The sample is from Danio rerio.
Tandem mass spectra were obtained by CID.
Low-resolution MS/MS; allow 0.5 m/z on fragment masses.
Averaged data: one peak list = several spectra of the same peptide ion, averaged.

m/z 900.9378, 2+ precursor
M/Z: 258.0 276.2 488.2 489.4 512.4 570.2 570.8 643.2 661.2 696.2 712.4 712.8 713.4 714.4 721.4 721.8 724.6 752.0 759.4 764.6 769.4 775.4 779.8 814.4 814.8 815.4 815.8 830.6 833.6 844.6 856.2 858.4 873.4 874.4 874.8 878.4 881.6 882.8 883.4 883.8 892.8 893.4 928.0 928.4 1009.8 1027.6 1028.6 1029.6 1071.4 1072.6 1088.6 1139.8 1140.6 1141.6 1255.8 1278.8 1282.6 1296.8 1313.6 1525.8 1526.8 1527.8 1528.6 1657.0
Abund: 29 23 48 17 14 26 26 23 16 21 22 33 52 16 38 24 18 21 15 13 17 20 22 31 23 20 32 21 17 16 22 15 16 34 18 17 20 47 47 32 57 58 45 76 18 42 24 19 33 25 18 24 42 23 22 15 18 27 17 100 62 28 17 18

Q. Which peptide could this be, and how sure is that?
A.
1. MLDADDIVNTPKPDEK: secure

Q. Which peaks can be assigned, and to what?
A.
m/z 276.2: y2
m/z 488.2: y4
m/z 713.4: y6
m/z 814.4: y7
m/z 928.4: y8
m/z 1027.6: y9
m/z 1140.6: y10
m/z 570.8: y10 2+
m/z 721.4: y13 2+
m/z 661.2: b6
m/z 873.4: b8
m/z 1088.6: b10
m/z 1313.6: b12
m/z 1525.8: b14
m/z 712.4: y13-H2O 2+
m/z 643.2: b6-H2O
m/z 1071.4: b10-NH3
m/z 892.8: prec-NH3 2+
m/z 489.4: y4 isotope
m/z 714.4: y6 isotope
m/z 1028.6: y9 isotope
m/z 1072.6: b10-NH3 isotope
m/z 1141.6: y10 isotope
m/z 1526.8: b14 isotope

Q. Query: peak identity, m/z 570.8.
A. mz=570.8; ion=y10 2+; description=the last 10 residues (IVNTPKPDEK), charge 2+